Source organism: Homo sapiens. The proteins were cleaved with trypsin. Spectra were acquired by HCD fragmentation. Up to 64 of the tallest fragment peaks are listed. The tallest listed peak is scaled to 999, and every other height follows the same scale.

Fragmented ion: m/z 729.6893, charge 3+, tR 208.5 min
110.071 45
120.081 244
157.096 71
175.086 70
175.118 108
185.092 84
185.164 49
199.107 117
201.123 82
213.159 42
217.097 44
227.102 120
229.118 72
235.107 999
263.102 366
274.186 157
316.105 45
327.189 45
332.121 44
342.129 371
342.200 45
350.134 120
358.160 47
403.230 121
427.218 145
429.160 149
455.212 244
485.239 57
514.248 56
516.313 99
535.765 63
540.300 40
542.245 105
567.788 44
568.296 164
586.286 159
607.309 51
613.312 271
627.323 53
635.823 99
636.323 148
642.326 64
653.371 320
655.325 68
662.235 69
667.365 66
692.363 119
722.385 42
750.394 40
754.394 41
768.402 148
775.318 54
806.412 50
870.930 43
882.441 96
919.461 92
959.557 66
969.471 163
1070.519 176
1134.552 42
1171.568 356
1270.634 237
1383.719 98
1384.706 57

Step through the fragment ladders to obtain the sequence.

A neutral mass of 2186.046 Da follows from the precursor at m/z 729.6893 with charge 3+.

y series, C-terminal end first, starting from the mass of water plus a proton (19.018):
y1 175.118: +156.100 = R
y2 274.186: +99.068 = V
y3 403.230: +129.044 = E
y4 516.313: +113.083 = L/I
y5 653.371: +137.058 = H
y6 768.402: +115.031 = possibly D
y7 882.441: +114.039 = N
y8 969.471: +87.030 = S
y9 1070.519: +101.048 = T
y10 1171.568: +101.049 = T
y11 1270.634: +99.066 = V
y12 1383.719: +113.085 = L/I
Subtracting the last y ion from MH+: 803.33 = a stretch that the mass alone does not identify

The b series goes from the N-terminus, and its starting value is a proton (1.007):
b2 263.102: +262.095 = a gap that fits D + F, or M + M (order open)
b3 350.134: +87.032 = S

Joining the ladders at b 350.134 and y 1383.719: 454.21 = a stretch that the mass alone does not identify

These steps get as far as [262.095 Da]S[454.21 Da]LVTTSN[115.031 Da]HLEVR, leaving the gaps open. Leu and Ile weigh the same, so both are written L.

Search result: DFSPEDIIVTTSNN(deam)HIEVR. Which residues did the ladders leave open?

DF accounts for the 262.095 gap (calc. 262.095).
PEDI accounts for the 454.21 gap (calc. 454.206).
N(deam) accounts for the 115.031 gap (calc. 115.027).
Calculated mass 2186.049 Da; observed 2186.046 Da.

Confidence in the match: 95%
Annotation: imm H at 110.071, imm F at 120.081, internal SP-28 at 157.096, y1 at 175.118, internal SP at 185.092, internal IV-28 at 185.164, internal PE-28 at 199.107, internal VT at 201.123, internal IV at 213.159, internal PE at 227.102, internal DI at 229.118, a2 at 235.107, b2 at 263.102, y2 at 274.186, y5(2+) at 327.189, b3-18 at 332.121, internal PED at 342.129, internal DII at 342.200, b3 at 350.134, internal EDI at 358.160, y3 at 403.230, internal SPED at 429.160, internal PEDI at 455.212, y8(2+) at 485.239, y4 at 516.313, y9(2+) at 535.765, internal PEDII at 568.296, y10(2+) at 586.286, y16(3+) at 613.312, y11(2+) at 635.823, y11(2+) iso1 at 636.323, y17(3+) at 642.326, y5 at 653.371, internal PEDIIV at 667.365, y12(2+) at 692.363, y6-18 at 750.394, y6 at 768.402, y14(2+) at 806.412, y7 at 882.441, y16(2+) at 919.461, y8 at 969.471, y9 at 1070.519, y10 at 1171.568, y11 at 1270.634, y12 at 1383.719